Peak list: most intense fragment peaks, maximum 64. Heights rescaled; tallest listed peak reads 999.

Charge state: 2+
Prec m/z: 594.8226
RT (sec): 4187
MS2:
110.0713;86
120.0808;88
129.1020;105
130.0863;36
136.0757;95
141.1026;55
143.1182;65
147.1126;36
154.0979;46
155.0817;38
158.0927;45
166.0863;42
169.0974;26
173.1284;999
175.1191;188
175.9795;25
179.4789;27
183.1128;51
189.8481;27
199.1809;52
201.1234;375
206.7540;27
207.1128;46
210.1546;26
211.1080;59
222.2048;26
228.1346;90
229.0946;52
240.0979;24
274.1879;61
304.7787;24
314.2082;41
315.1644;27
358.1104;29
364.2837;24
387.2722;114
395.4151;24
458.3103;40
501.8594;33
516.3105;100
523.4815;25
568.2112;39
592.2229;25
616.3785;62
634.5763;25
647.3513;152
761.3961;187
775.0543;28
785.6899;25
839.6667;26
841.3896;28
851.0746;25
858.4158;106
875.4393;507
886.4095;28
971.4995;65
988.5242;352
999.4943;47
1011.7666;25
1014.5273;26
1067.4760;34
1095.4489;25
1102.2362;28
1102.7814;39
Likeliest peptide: SLLNNMELVR (very strong, 99%)
Molecular formula: C50H89N15O16S | Calculated mass: 1187.6332 Da | Error: -2.2 ppm | Bond coverage: 8 of 9 | Protein match: Electrogenic aspartate/glutamate antiporter SLC25A12, mitochondrial (SLC25A12, O75746) | Location: 224-233 | Protein's organism: Homo sapiens
Ion assignments: 173.13 is a2+, 875.44 is y7+, 201.12 is b2+, 988.52 is y8+, 175.12 is y1+, 761.40 is y6+, 647.35 is y5+, 387.27 is y3+, 858.42 is y7-NH3+, 516.31 is y4+, 228.13 is internal-LN, 971.50 is y8-NH3+, 274.19 is y2+, 229.09 is internal-NN, 183.11 is b2-H2O+, 158.09 is y1-NH3+, 314.21 is b3+, 1014.53 is b9+

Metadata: The biological source of the sample is Homo sapiens. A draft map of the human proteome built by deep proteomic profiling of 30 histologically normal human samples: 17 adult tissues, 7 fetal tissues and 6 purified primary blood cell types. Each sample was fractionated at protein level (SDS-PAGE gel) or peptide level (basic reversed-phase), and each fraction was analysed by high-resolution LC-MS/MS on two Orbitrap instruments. Experimental condition: clinical group: histologically normal; time: adult; material: heart; extract: basic reversed-phase peptide fractionation; method: basic reversed-phase fractionation, LTQ Orbitrap Elite; fraction: 20. Fragment ions were generated by HCD.